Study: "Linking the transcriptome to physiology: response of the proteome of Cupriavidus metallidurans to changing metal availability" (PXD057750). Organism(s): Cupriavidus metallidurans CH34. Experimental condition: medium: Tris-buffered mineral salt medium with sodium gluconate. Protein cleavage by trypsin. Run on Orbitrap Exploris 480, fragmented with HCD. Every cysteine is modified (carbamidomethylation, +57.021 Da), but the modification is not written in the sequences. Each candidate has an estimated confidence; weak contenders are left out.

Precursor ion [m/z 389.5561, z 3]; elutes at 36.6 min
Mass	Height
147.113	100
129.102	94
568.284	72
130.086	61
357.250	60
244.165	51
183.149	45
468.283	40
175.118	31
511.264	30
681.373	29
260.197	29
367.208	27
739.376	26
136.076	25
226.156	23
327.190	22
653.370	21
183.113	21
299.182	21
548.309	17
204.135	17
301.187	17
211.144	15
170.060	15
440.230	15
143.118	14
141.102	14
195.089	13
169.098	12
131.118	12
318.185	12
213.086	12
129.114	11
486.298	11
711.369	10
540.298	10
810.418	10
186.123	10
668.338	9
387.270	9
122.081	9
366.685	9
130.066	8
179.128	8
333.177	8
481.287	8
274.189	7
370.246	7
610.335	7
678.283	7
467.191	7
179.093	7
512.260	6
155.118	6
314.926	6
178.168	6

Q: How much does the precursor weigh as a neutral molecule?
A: Computed: 1165.646 Da. Method: (m/z − 1.00728) × 3.

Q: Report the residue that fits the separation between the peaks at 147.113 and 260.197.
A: The spacing of 113.084 matches leucine or isoleucine (L/I), whose residue mass is 113.084.

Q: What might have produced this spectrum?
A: AARPDGLEPLK
Certainty: secure, 99%
Other contenders: n/a

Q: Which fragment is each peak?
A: {"129.102": "y1-18", "129.114": "imm(R)", "130.086": "y1-17", "147.113": "y1", "179.128": "y3(2+)", "183.149": "internal PL-28", "211.144": "internal PL", "213.086": "internal PD", "260.197": "y2", "299.182": "b3", "357.250": "y3", "468.283": "y4-18", "486.298": "y4", "511.264": "b5", "548.309": "y10(2+)", "568.284": "b6", "653.370": "a7", "681.373": "b7", "810.418": "b8"}

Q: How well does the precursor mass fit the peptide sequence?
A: Compared with the calculated m/z (389.5558), the error amounts to +0.8 ppm.

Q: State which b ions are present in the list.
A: b3, b5, b6, b7 and b8.

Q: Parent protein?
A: Substrate-binding region of ABC-type glycine betaine transport system: QATfamily (Rmet_0800, Q1LQ90), residues 186 to 196.